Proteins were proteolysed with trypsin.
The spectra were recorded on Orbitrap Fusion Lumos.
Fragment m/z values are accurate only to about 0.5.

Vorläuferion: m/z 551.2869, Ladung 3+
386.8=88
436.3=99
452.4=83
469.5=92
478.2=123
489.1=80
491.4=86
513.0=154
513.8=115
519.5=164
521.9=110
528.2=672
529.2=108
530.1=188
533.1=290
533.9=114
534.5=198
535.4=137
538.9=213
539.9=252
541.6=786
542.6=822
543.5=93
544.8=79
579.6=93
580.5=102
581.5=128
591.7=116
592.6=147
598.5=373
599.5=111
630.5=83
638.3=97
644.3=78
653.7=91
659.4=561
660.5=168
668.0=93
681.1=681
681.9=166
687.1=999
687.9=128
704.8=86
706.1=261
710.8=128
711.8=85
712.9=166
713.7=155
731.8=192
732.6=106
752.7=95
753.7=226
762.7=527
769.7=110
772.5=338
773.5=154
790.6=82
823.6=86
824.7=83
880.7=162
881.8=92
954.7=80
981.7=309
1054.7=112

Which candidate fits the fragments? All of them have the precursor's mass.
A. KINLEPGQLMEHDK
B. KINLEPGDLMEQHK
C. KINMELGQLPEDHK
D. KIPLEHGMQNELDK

Final answer: A, KINLEPGQLMEHDK. For the b and y ions, the match counts are 13 for A, 10 for B, 5 for C and 5 for D.

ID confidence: confident
Assigned peaks:
- y5, 659.4
- y6, 772.5
- y9, 1054.7
- y10^2, 592.6
- y12^2, 706.1
- y13^2, 762.7
- b4, 469.5
- b5, 598.5
- b7, 752.7
- b8, 880.7
- b4-17, 452.4
- b5-18, 580.5
- b12-18^2, 687.1
- y9^2 or y4, 528.2
- b13^2 or y13-18^2, 753.7
- b5 M+1, 599.5
- y5 M+1, 660.5
- y6 M+1, 773.5
- b8 M+1, 881.8